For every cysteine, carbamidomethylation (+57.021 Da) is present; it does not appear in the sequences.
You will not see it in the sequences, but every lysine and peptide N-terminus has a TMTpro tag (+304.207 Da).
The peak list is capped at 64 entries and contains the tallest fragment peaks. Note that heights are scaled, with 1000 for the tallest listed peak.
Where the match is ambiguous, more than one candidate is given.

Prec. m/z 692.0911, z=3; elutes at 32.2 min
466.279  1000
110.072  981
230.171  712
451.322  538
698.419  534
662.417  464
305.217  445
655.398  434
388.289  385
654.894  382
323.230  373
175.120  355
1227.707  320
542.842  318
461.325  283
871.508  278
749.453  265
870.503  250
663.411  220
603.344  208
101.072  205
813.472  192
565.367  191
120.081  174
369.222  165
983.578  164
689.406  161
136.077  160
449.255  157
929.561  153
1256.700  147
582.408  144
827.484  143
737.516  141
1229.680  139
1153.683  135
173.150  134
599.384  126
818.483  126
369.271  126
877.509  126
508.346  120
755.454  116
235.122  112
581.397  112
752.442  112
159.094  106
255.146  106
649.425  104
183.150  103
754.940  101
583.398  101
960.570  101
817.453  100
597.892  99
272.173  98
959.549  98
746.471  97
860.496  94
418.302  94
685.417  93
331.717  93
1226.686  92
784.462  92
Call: KFAELQSPNK
Estimated probability: 99%
Modified residues: only the fixed ones
Elemental formula: C76[13C]21H159N17[15N]6O25
Calculated mass: 2073.2404 Da
Bonds covered: 7 of 9
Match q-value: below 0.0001
Precursor neutral mass: 2073.251 Da
Order not fixed by the main ion series: F2-E4
Matched peaks:
* 101.07 = immonium Q
* 120.08 = immonium F
* 305.22 = whole tag
* 331.72 = y3(2+)
* 369.27 = b1(2+)
* 451.32 = y1
* 542.84 = b4(2+)
* 565.37 = y2
* 599.38 = b5(2+)
* 654.89 = b6-NH3(2+)
* 655.40 = b6-NH3(2+) M+1
* 662.42 = y3
* 663.41 = b6(2+)
* 698.42 = b7-NH3(2+)
* 737.52 = b1
* 749.45 = y4
* 755.45 = b8(2+)
* 860.50 = y5-NH3
* 877.51 = y5

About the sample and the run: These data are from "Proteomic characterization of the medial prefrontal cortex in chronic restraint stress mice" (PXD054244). The specimen is from Mus musculus. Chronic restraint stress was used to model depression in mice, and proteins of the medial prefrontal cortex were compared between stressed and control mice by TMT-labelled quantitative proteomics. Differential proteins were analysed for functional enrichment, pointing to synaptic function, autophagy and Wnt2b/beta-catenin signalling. The sample: material: medial prefrontal cortex. The digestion used trypsin. The experiment used Orbitrap Fusion Lumos as its mass spectrometer.